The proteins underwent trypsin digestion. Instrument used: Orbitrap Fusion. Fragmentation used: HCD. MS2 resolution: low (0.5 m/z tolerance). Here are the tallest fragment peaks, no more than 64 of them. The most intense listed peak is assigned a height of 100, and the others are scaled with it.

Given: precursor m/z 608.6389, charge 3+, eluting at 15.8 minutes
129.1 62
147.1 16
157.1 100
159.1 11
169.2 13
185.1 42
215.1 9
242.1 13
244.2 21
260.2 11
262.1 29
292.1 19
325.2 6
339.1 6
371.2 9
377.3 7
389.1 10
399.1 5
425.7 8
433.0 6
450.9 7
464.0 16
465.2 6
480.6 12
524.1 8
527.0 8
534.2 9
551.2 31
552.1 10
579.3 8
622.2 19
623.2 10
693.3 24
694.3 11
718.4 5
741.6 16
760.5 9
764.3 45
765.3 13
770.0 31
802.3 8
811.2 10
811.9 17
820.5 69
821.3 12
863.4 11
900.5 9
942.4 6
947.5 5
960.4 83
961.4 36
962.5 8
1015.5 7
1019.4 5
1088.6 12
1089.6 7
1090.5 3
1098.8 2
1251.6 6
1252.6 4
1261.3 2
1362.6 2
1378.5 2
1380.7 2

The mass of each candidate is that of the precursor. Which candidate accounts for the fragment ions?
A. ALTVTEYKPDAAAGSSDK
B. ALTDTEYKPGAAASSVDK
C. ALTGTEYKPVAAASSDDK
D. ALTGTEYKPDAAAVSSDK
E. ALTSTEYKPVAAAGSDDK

Option C.

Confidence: secure, 99%
Assigned peaks: y1-H2O = 129.1, y1 = 147.1, a2 = 157.1, b2 = 185.1, y2 = 262.1, b4-H2O = 325.2, y3 = 377.3, b8++ = 433.0, y4 = 464.0, y4 iso1 = 465.2, y10++ = 480.6, y5-NH3 = 534.2, y5 = 551.2, y5 iso1 = 552.1, y6 = 622.2, y7 = 693.3, y7 iso1 = 694.3, b7-H2O = 718.4, y14++ = 741.6, y8 = 764.3, y8 iso1 = 765.3, y15++ = 770.0, y16++ = 820.5, y9 = 863.4, y10-H2O = 942.4, y10 = 960.4, y10 iso1 = 961.4, y11 = 1088.6, y11 iso1 = 1089.6, y12 = 1251.6, y12 iso1 = 1252.6, y13-H2O = 1362.6, y13 = 1380.7